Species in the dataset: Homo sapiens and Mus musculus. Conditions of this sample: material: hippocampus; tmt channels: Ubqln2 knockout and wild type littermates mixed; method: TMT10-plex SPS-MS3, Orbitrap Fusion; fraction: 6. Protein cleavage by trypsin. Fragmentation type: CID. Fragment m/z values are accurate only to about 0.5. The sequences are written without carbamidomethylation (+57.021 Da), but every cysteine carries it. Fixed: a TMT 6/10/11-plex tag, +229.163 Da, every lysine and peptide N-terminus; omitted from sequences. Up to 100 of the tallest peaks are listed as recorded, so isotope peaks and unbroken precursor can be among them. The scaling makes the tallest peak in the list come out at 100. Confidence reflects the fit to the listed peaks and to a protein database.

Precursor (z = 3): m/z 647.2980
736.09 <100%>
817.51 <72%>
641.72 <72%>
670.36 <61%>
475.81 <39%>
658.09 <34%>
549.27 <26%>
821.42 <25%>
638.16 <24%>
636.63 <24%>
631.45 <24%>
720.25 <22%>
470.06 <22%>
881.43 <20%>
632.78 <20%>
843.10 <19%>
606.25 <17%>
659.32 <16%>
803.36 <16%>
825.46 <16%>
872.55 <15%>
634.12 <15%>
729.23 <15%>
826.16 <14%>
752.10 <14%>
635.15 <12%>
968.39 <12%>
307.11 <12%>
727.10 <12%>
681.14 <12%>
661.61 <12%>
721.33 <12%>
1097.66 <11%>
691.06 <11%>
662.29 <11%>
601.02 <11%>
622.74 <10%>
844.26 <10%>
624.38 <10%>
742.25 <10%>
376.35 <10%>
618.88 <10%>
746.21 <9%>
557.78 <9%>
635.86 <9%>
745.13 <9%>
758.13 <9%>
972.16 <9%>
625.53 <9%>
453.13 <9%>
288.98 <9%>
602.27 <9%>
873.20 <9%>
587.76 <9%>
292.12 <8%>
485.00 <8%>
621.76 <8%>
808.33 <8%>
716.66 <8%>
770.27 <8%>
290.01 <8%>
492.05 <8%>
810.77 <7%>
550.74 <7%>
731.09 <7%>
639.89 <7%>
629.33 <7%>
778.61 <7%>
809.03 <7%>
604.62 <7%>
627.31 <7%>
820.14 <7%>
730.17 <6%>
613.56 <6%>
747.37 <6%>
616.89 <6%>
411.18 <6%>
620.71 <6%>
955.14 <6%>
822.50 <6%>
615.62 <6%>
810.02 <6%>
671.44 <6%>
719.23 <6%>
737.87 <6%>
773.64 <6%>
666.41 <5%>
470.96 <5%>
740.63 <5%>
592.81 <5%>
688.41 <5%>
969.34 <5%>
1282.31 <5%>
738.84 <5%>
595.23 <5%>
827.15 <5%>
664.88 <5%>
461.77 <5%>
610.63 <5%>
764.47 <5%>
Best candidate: LYDVTFENAGMYQC - 99%
Modifications: only the fixed ones; Chemical formula: C83[13C]4H127N18[15N]O27S2; Error: +1.4 ppm; Share of listed intensity explained: 45%; Backbone bonds with an ion: 10 of 13; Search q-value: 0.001
Fragment assignments: y2-H2O = 288.98; y2 = 307.11; y3-NH3 = 453.13; y3 = 470.06; y3 iso1 = 470.96; b7²⁺ = 549.27; y4 = 601.02; b8²⁺ = 606.25; b9-H2O²⁺ = 632.78; y5 = 658.09; b10²⁺ = 670.36; b4 = 720.25; b4 iso1 = 721.33; y6 = 729.23; y6 iso1 = 730.17; b11²⁺ = 736.09; b5-H2O = 803.36; b12²⁺ = 817.51; b5 = 821.42; b5 iso1 = 822.50; y7 = 843.10; y7 iso1 = 844.26; b13-H2O²⁺ = 872.55; b13²⁺ = 881.43; b6 = 968.39; b6 iso1 = 969.34; y8 = 972.16; b7 = 1097.66